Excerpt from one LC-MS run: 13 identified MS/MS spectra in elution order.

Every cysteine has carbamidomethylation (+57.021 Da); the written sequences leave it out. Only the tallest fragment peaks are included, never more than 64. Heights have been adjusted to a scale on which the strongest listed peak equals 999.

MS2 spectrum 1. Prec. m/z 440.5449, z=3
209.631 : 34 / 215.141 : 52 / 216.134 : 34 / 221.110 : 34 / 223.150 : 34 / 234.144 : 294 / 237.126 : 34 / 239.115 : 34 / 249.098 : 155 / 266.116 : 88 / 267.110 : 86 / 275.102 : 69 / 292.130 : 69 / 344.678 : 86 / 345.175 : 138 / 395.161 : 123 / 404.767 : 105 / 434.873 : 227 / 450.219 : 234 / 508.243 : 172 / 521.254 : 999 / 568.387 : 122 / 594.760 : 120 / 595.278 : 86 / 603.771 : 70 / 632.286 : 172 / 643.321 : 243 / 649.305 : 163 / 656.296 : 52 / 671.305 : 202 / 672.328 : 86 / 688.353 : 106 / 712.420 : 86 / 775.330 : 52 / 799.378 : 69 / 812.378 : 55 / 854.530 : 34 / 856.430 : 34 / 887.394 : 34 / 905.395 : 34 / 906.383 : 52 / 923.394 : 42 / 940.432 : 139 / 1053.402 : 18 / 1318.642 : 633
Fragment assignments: 521.254 = y5; 234.144 = y2; 643.321 = a5; 450.219 = y4; 434.873 = prec-17(3+); 671.305 = b5; 508.243 = b4; 632.286 = y6-17; 649.305 = y6; 940.432 = y8; 345.175 = y3-18; 594.760 = y10-18(2+); 603.771 = y10(2+); 292.130 = int QY; 799.378 = b6; 812.378 = y7; 215.141 = a2; 923.394 = y8-17; 216.134 = y2-18
ID: LEHQYQASESK - very strong, 99%
Modifications: none; Stretches of unproven order: E2-H3, S8-E9, S10-K11

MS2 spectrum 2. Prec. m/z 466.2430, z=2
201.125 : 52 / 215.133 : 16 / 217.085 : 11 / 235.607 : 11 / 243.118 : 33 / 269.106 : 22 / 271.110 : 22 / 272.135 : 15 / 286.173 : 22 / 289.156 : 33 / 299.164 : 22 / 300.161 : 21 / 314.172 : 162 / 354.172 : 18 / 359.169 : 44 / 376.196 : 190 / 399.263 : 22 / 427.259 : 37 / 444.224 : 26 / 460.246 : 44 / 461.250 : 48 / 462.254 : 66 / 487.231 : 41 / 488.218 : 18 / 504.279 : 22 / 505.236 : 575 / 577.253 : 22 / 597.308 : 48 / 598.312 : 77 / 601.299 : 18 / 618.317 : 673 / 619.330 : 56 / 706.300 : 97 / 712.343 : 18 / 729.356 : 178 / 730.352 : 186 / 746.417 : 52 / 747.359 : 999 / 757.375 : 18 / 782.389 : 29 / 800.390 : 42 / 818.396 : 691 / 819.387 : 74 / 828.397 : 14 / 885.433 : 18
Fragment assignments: 747.359 = y6; 818.396 = y7; 618.317 = y5; 505.236 = y4; 376.196 = y3; 729.356 = y6-18; 314.172 = b3; 359.169 = y3-17; 800.390 = y7-18; 487.231 = y4-18; 427.259 = b4; 286.173 = a3; 399.263 = a4; 757.375 = b7; 488.218 = y4-17; 601.299 = y5-17; 272.135 = y2-17
ID: LAEIESNR - very strong, 99%
Modifications: none; Stretches of unproven order: S6-N7

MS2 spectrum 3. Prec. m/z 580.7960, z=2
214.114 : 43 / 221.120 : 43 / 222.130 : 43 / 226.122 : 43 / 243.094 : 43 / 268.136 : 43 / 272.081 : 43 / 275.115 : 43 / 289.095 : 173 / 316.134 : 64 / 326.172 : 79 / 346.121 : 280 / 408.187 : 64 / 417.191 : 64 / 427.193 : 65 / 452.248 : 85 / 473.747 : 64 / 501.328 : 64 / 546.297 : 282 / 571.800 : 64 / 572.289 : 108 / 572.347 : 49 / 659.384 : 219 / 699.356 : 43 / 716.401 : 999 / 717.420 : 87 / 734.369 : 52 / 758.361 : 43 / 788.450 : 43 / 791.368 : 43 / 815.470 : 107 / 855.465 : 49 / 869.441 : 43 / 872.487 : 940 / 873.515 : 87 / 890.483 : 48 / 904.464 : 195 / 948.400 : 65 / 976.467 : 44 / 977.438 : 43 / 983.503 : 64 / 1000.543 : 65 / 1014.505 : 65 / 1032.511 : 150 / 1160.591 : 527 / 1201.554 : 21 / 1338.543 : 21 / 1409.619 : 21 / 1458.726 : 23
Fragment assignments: 716.401 = y7; 872.487 = y9; 546.297 = y5; 346.121 = b3; 659.384 = y6; 289.095 = b2; 572.289 = prec-17(2+); 815.470 = y8; 1000.543 = y10; 855.465 = y9-17
ID: CQGVGLGTNVR - very strong, 99%
Modifications: only the fixed ones; Stretches of unproven order: G7-R11

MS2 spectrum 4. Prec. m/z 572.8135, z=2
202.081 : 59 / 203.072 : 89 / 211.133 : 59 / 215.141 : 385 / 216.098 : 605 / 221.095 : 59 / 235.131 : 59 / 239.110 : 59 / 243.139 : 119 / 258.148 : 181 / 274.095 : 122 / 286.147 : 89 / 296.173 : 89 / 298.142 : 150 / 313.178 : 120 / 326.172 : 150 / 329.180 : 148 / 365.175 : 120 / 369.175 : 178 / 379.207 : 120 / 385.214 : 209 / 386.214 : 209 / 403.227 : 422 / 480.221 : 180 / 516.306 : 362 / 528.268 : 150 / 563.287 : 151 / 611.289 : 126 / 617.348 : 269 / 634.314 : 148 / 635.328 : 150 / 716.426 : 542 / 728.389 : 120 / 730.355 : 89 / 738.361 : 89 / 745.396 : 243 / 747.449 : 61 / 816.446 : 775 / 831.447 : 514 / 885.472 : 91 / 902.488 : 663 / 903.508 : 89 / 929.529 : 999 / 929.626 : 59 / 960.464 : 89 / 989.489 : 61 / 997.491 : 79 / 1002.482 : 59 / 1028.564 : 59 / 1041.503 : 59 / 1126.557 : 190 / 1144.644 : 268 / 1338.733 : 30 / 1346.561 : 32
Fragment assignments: 929.529 = y8; 816.446 = y7; 216.098 = b2; 617.348 = y5; 745.396 = y6; 528.268 = b5; 329.180 = b3; 728.389 = y6-17
ID: SQLAQLEEVK - strong, 85%; alternatively ELADSLIQQK - very weak, 5%
The evidence is split between these peptides.
Modifications: none; Stretches of unproven order: S1-Q2, L6-K10

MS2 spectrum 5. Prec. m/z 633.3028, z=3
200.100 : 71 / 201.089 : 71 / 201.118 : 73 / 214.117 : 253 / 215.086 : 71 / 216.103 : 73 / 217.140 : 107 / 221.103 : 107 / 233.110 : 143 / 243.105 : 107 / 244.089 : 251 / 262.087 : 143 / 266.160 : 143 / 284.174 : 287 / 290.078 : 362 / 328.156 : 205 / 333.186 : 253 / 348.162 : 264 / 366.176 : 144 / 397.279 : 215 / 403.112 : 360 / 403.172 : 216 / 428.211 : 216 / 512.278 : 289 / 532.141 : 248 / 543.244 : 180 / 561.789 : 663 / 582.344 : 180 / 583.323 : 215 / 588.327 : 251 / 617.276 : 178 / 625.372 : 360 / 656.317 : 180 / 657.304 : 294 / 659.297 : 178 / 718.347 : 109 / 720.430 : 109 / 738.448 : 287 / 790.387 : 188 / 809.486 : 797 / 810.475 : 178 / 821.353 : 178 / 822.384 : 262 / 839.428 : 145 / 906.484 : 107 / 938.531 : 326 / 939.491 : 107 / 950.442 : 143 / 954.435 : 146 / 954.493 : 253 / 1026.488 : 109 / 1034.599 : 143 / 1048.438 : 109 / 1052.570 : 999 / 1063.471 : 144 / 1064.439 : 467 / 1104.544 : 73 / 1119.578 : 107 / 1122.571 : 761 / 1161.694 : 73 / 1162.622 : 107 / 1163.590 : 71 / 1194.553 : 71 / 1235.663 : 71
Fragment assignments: 1122.571 = y10; 561.789 = y10(2+); 403.112 = b3-18; 954.493 = y8; 333.186 = y3; 583.323 = y5; 1104.544 = y10-18; 1235.663 = y11
ID: EMCELIPADQQHLSAR - strong, 90%
Modifications: only the fixed ones; Stretches of unproven order: E1-L5, P7-A8, D9-Q11, H12-L13, S14-R16

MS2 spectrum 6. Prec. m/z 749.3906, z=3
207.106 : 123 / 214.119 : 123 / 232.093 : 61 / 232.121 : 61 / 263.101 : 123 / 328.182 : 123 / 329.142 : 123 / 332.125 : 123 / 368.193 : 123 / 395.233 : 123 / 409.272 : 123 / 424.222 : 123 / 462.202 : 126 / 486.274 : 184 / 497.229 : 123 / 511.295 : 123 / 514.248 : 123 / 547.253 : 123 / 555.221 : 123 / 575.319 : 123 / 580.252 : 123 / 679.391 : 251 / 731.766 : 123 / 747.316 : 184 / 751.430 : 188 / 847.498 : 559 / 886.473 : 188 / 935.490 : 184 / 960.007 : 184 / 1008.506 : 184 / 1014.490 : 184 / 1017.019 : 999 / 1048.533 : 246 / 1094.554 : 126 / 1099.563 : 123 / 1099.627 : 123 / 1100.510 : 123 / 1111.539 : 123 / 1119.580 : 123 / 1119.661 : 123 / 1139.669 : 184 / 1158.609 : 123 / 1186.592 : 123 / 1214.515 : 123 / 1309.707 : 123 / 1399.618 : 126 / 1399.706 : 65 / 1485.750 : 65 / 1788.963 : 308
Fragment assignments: 1017.019 = y18(2+); 1788.963 = y16; 679.391 = y5; 1048.533 = y9; 886.473 = y16-17(2+); 1008.506 = y18-17(2+); 1014.490 = b9; 214.119 = b2; 329.142 = b3; 1119.580 = y10; 1399.706 = b13
ID: NVDETGLREIANSPANVYRK - strong, 90%
Modifications: none; Stretches of unproven order: N1-V2, T5-E9, N12-S13, P14-A15, N16-K20

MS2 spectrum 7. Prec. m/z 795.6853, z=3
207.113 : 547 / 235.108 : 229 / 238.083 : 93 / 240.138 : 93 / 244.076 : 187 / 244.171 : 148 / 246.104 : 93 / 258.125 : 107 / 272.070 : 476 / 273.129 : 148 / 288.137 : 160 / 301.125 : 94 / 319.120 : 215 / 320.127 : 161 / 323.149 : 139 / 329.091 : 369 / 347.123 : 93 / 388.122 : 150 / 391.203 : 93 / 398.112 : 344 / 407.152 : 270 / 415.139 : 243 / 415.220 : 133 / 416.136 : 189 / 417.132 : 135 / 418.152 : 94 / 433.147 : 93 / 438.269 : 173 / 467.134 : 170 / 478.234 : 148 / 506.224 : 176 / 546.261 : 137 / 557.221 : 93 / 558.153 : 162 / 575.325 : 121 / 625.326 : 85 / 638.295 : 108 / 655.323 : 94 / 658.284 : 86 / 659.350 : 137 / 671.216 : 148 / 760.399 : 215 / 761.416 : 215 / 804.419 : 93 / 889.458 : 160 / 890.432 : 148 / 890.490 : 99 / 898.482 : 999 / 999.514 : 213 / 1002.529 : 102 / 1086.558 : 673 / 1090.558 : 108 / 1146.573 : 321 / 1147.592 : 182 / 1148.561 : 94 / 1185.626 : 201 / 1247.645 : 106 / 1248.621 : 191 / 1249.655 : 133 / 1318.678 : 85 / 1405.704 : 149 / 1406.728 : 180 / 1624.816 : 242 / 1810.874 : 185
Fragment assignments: 272.070 = b2; 329.091 = b3; 398.112 = b4-18; 1146.573 = y10; 760.399 = y6; 244.076 = a2; 438.269 = y3; 558.153 = b5-18; 889.458 = y7; 1405.704 = y13; 575.325 = y4; 1247.645 = y11; 1002.529 = y8; 418.152 = int CWA; 1318.678 = y12
ID: (pyro)-QCGSCWAFSATGSLEGQHYKK - very strong, 99%
Modifications: cyclisation to pyroglutamate on the N-terminus; Stretches of unproven order: Q1-C2, S4-F8, G12-S13, G16-Q17, Y19-K21

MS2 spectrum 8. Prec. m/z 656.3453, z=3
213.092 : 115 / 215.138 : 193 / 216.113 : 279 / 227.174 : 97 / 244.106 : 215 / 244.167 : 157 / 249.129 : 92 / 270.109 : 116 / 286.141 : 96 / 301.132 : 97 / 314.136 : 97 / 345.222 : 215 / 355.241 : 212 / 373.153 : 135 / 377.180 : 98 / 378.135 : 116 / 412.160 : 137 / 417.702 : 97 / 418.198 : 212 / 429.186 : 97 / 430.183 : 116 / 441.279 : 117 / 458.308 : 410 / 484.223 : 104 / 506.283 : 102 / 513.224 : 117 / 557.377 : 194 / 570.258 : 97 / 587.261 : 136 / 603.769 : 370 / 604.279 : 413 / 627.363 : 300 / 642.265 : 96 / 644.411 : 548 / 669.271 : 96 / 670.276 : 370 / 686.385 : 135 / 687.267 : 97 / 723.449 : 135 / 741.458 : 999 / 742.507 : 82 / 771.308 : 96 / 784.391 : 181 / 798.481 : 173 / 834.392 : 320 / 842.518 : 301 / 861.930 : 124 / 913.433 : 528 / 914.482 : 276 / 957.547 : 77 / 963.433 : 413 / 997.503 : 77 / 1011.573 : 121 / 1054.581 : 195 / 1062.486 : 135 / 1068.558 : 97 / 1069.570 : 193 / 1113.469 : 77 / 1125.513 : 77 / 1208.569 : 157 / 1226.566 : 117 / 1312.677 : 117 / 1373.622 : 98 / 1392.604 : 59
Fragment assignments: 741.458 = y7; 644.411 = y6; 913.433 = b7; 458.308 = y4; 842.518 = y8; 345.222 = y3; 355.241 = b3; 1054.581 = y10; 557.377 = y5; 784.391 = b6; 1208.569 = b10-18; 723.449 = y7-18; 861.930 = y15-18(2+); 441.279 = y4-17; 1226.566 = b10; 1312.677 = y12; 314.136 = int PDT; 429.186 = int QYH; 227.174 = b2; 301.132 = int YH; 286.141 = int TPS; 957.547 = y9; 1125.513 = b9
ID: IIQYHEEPDTPSVLGLR - very strong, 99%
Modifications: none; Stretches of unproven order: Y4-H5, G15-R17

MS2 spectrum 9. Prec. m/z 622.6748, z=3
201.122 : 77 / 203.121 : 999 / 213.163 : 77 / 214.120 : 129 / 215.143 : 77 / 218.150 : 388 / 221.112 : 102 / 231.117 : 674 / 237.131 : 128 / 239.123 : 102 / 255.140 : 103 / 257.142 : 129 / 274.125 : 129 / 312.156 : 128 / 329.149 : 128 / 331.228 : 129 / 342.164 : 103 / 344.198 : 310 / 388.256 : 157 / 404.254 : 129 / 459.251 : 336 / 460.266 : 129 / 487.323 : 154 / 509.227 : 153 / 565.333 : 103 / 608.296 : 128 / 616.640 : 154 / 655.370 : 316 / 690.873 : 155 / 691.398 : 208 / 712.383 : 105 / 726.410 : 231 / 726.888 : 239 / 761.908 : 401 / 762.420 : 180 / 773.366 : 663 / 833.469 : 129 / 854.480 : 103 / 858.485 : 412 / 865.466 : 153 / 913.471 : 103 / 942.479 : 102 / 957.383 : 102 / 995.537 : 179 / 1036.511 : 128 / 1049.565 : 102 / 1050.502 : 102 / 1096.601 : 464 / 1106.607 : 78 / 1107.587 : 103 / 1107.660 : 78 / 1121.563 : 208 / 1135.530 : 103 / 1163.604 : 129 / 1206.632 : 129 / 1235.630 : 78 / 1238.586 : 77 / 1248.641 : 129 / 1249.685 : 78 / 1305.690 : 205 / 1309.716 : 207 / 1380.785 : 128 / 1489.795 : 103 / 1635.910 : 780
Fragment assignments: 203.121 = a2; 1635.910 = y17; 231.117 = b2; 1096.601 = y10; 858.485 = y8; 761.908 = y16(2+); 218.150 = y2; 655.370 = y13(2+); 344.198 = b3; 726.410 = y15(2+); 1309.716 = y13; 995.537 = y9; 388.256 = y4; 690.873 = y14(2+); 487.323 = y5; 214.120 = int AAA; 331.228 = y3; 201.122 = y2-17
ID: MVLAAAGGVTHEELVGLAK - very strong, 99%
Modifications: none; Stretches of unproven order: M1-V2, G7-V9, E12-L14, A18-K19

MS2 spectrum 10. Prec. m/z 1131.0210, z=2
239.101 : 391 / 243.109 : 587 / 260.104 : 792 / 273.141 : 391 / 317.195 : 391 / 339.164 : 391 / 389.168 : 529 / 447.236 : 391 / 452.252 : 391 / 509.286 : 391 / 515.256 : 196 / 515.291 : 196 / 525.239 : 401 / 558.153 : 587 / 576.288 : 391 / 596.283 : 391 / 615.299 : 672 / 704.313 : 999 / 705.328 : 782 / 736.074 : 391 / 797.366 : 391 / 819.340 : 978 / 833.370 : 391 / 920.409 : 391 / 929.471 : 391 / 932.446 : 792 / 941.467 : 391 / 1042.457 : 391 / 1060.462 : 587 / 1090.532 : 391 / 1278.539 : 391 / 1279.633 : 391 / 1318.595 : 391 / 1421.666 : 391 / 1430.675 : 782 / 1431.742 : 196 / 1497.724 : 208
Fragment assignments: 704.313 = y6; 819.340 = y7; 260.104 = b2; 932.446 = y8; 1430.675 = y12; 615.299 = b5; 317.195 = y3
ID: MQQNITDLEQQLDEEEAAR - strong, 90%
Modifications: none; Stretches of unproven order: M1-Q2, Q3-I5, T6-D7, L8-Q11, A17-R19

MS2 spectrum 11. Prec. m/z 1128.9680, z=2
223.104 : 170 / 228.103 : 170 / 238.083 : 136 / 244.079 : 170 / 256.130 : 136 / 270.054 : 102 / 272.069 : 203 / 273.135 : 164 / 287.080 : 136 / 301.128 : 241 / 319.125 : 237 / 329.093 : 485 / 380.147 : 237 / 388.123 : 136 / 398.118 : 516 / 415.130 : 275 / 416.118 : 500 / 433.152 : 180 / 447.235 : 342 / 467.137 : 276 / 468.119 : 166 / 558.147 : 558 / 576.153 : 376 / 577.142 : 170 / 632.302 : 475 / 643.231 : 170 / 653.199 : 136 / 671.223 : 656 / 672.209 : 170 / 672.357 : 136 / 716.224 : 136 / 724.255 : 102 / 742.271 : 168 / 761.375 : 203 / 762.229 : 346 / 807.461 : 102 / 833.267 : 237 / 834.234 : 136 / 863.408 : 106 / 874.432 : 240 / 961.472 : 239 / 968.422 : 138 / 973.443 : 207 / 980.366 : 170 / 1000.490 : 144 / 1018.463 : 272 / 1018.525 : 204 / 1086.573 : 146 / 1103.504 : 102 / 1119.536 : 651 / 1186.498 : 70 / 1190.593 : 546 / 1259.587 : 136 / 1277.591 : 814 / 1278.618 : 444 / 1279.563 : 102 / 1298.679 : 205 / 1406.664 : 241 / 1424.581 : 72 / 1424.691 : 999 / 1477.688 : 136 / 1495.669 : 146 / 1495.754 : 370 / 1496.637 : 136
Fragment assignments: 1424.691 = y13; 1277.591 = y12; 1119.536 = y10; 558.147 = b5-18; 1190.593 = y11; 398.118 = b4-18; 416.118 = b4; 329.093 = b3; 576.153 = b5; 762.229 = b6; 447.235 = y3; 301.128 = int HY; 1406.664 = y13-18; 874.432 = y7; 961.472 = y8; 833.267 = b7; 272.069 = b2; 244.079 = a2; 273.135 = int HY-28; 1000.490 = y9-18; 1259.587 = y12-18; 1477.688 = y14-18
ID: (pyro)-QCGSCWAFSATGSLEGQHYK - very strong, 99%
Modifications: cyclisation to pyroglutamate on the N-terminus; Stretches of unproven order: Q1-C2, T11-G12, L14-Q17, H18-K20

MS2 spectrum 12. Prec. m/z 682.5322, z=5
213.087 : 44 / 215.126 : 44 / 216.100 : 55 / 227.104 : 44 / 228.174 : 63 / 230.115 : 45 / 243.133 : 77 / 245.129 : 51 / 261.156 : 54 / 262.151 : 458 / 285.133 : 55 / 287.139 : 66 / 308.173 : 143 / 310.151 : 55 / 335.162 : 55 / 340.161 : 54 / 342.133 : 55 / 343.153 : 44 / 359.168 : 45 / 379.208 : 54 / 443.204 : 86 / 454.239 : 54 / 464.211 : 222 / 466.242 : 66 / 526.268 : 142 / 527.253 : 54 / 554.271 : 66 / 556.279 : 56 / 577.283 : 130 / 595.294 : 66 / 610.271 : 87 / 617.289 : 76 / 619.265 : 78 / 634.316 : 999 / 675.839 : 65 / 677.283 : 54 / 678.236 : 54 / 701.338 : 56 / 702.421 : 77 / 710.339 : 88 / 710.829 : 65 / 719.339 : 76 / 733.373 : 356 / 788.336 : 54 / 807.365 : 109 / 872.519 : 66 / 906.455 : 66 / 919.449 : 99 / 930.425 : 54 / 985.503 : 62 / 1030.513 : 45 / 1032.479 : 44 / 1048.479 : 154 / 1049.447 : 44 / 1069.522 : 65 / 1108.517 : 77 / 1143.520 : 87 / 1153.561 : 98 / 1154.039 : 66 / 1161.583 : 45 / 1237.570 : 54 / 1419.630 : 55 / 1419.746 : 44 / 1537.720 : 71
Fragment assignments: 634.316 = y6; 262.151 = y2; 733.373 = y7; 464.211 = y4; 308.173 = b3; 577.283 = y5; 919.449 = y8; 1153.561 = b21(2+); 710.339 = b13-18(2+); 610.271 = b11-18(2+); 443.204 = int ASFH; 243.133 = int EL; 1108.517 = b10; 617.289 = y6-17; 719.339 = b13(2+); 466.242 = b5; 595.294 = b6-18; 710.829 = b13-17(2+); 1069.522 = b19(2+); 285.133 = int FH; 310.151 = int TAH; 379.208 = b4; 1237.570 = b11; 245.129 = y2-17; 230.115 = int TQ; 359.168 = y3-18
ID: GHLASFHTQEELSFITAHMPAPSWVGLSDSR - strong, 90%
Modifications: none; Stretches of unproven order: G1-L3, F6-E10, L12-S13, F14-M19, P20-A21, P22-S23, S28-D29, S30-R31

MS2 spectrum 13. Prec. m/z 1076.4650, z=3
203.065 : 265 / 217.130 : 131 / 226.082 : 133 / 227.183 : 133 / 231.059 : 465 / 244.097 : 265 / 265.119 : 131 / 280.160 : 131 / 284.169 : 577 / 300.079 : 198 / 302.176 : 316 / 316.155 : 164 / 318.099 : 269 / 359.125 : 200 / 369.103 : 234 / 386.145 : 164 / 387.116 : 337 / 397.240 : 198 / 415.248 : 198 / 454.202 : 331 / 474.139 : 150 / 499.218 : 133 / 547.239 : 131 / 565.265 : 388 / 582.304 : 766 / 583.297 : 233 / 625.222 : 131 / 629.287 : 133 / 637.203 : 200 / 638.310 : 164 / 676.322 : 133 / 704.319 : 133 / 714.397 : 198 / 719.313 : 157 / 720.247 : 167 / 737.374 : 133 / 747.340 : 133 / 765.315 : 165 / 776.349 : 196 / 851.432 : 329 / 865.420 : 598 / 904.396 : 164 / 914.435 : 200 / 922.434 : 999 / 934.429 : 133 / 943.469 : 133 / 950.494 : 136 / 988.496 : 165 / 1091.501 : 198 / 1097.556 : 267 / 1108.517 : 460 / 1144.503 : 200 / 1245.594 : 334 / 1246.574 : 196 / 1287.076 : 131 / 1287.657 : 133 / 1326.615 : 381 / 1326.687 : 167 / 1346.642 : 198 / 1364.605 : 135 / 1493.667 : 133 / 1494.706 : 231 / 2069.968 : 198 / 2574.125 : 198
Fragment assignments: 922.434 = y9; 582.304 = y5; 865.420 = y8; 284.169 = y2; 231.059 = b2; 1108.517 = y10; 565.265 = y5-17; 387.116 = b4-18; 1245.594 = y11; 318.099 = b3; 203.065 = a2; 637.203 = b6-18; 1346.642 = y12; 300.079 = b3-18; 1091.501 = y10-17; 2069.968 = y18; 474.139 = b5-18; 1493.667 = y13; 747.340 = y13(2+); 265.119 = int YT; 1287.076 = y22(2+)
ID: DDSSSYTWTDGWSVFFTHWGPGEPSNHK - strong, 90%
Modifications: none; Stretches of unproven order: S4-Y6, T7-D10, G11-F15, P21-E23, P24-N26, H27-K28

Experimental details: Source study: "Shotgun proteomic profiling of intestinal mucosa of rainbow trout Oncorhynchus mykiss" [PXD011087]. The sample was obtained from Oncorhynchus mykiss. Rainbow trout were bath-exposed to Yersinia ruckeri biotype 1 (CSF007-82) or biotype 2 (A7959-11), or mock-exposed to sterile broth, and the posterior intestinal mucosa was sampled to profile proteome changes. Pools of three fish form three biological replicates per group; these runs are the information-dependent acquisition runs at 3 days post exposure. Sample conditions: material: posterior intestinal mucosa; treatment: Yersinia ruckeri biotype 1 (CSF007-82) bath exposure; time: 3 days post exposure; extract: FASP tryptic digest. The proteins had been digested by trypsin. What were the spectra measured on? TripleTOF 5600.